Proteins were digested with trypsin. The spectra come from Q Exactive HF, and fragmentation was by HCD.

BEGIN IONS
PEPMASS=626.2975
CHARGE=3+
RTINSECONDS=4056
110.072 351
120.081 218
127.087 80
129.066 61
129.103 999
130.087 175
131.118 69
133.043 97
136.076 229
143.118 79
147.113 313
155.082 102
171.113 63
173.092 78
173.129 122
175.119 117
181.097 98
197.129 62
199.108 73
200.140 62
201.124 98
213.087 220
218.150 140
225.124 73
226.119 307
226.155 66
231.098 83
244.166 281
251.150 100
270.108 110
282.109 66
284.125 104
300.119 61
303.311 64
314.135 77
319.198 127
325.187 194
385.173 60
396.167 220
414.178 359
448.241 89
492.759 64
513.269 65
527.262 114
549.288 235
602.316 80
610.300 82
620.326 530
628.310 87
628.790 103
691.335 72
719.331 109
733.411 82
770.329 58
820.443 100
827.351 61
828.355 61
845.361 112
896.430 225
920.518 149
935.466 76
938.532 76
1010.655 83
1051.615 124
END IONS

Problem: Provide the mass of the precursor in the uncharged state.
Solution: A neutral mass of 1875.871 Da follows from (m/z − 1.00728) × 3.

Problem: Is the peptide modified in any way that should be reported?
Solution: Yes, it is modified: carbamidomethylation on C6.

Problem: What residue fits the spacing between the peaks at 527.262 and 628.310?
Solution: A difference of 101.048 is observed; it matches threonine (T), residue mass 101.048.

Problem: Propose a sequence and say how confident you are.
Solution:
1) EFHITC[Carbamidomethyl]GPDSLATETAK (confidence 0.99)

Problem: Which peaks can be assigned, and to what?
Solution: 110.072 [imm(H)], 120.081 [imm(F)], 127.087 [internal GP-CO], 129.103 [y1-H2O], 130.087 [y1-NH3], 133.043 [imm(C(cam))], 147.113 [y1], 155.082 [internal GP], 173.092 [internal AT], 200.140 [y2-H2O], 201.124 [y2-NH3], 213.087 [internal PD], 218.150 [y2], 231.098 [internal TE], 251.150 [internal HI], 270.108 [internal GPD], 282.109 [internal PDS-H2O], 300.119 [internal PDS], 319.198 [y3], 396.167 [b3-H2O], 414.178 [b3], 448.241 [y4], 527.262 [b4], 549.288 [y5], 602.316 [y6-H2O], 610.300 [b5-H2O], 620.326 [y6], 628.310 [b5], 733.411 [y7], 770.329 [b6-H2O], 820.443 [y8], 827.351 [b7-H2O], 828.355 [b7-H2O M+1], 845.361 [b7], 935.466 [y9]

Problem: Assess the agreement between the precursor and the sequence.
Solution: That is an error of +1.8 ppm, since the calculated m/z is 626.2964.